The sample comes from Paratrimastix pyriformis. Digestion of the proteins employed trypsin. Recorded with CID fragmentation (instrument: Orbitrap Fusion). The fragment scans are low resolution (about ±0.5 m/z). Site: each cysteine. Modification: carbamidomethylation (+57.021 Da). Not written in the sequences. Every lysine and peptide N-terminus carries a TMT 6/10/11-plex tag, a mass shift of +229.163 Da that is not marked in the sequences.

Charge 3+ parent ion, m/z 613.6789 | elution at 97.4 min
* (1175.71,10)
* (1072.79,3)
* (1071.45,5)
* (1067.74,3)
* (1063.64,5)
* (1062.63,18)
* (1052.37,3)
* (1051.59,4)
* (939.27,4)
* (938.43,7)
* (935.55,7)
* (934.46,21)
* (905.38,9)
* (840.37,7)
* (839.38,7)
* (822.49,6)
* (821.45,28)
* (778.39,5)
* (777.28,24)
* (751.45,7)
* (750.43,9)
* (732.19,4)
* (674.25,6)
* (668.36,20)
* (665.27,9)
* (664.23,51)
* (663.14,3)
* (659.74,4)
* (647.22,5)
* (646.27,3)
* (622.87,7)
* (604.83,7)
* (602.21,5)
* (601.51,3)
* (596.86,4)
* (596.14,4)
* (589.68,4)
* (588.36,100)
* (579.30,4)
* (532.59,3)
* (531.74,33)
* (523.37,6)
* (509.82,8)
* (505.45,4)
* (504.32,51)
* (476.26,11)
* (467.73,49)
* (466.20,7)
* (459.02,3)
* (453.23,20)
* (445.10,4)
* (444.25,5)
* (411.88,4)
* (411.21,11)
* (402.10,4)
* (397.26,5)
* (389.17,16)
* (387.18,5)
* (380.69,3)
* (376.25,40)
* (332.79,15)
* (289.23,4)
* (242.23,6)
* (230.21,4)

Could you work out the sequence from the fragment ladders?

Precursor at m/z 613.6789 and 3+, hence neutral mass 1838.015 Da.

With water plus a proton (19.018) as the starting point, the y ladder from the C-terminus reads:
y1 376.25: +357.23 = K(+229.16)
y2 504.32: +128.07 = Q
y3 664.23: +159.91 = C(+57.02)
y4 777.28: +113.05 = L/I
y5 905.38: +128.10 = Q
Step from the last y ion to MH+: 933.64 = a gap (residues unknown)

The b series is read from the N-terminus and starts from a proton (1.007):
b? 674.25: +673.24 = perhaps K(+229.16) + S, after taking off the terminal +229.16 (order unknown)
b? 821.45: +147.20 = F
b? 934.46: +113.01 = L/I
b? 1062.63: +128.17 = Q
b? 1175.71: +113.08 = L/I
The whole peptide (MH+ - H2O) lies 645.30 above the last b ion, matching a gap (residues unknown)

Partial sequence: [673.24]FLQLCQK. L is written for L/I.

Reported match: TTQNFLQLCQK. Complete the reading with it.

- (tmt)-TTQN: calculated 673.360, observed 673.24
Whole peptide: calculated 1838.013 Da, measured 1838.015.

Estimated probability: 99%
Matched peaks: 376.25 [y1]; 504.32 [y2]; 664.23 [y3]; 332.79 [y3^2]; 777.28 [y4]; 389.17 [y4^2]; 905.38 [y5]; 453.23 [y5^2]; 509.82 [y6^2]; 674.25 [b4]; 821.45 [b5]; 411.21 [b5^2]; 934.46 [b6]; 467.73 [b6^2]; 1062.63 [b7]; 531.74 [b7^2]; 1175.71 [b8]; 588.36 [b8^2]; 668.36 [b9^2]; 505.45 [y2 13C]; 665.27 [y3 13C]; 778.39 [y4 13C]; 822.49 [b5 13C]; 935.55 [b6 13C]; 1063.64 [b7 13C]